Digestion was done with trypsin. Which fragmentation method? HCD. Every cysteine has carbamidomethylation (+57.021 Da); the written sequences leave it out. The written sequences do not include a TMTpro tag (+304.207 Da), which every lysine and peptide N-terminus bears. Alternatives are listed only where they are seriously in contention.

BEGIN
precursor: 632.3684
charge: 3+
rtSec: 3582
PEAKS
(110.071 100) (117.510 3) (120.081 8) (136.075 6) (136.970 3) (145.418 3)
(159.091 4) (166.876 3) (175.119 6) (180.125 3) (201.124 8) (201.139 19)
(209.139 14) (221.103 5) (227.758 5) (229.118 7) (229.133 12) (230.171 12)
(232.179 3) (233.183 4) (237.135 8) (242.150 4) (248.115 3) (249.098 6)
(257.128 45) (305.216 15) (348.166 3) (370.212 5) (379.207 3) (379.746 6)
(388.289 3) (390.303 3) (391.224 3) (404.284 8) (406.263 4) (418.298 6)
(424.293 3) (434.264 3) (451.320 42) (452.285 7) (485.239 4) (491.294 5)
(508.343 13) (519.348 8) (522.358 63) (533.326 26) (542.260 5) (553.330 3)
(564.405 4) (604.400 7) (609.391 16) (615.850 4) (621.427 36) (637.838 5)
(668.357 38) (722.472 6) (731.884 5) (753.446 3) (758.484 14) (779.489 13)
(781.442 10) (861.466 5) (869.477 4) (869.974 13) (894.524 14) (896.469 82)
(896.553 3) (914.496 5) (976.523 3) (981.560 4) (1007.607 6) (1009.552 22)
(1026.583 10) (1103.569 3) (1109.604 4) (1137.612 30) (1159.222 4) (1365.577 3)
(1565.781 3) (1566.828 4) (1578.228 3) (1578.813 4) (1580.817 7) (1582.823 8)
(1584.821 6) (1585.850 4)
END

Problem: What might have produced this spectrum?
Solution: FTDLDLQHVAK
Confidence: 99%
Not ruled out: none close

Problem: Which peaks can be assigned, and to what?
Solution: y(1)+ = 451.32 | y(2)+ = 522.36 | y(3)+ = 621.43 | y(4)+ = 758.48 | y(4)++ = 379.75 | b(1)+ = 452.29 | b(2)+ = 553.33 | b(3)+ = 668.36 | b(4)+ = 781.44 | b(5)+ = 896.47 | b(6)+ = 1009.55 | b(7)+ = 1137.61 | b(8)++ = 637.84 | y(3)-NH3+ = 604.40 | a(4)+ = 753.45 | a(6)+ = 981.56 | int DL-CO = 201.12 | int HV-CO = 209.14 | int DL = 229.12 | int HV = 237.14 | int LQ = 242.15 | int LQH = 379.21 | immonium H = 110.07 | immonium F = 120.08 | intact tag = 305.22

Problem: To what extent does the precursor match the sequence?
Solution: The m/z should be 632.3676 in theory, so the error is +1.3 ppm.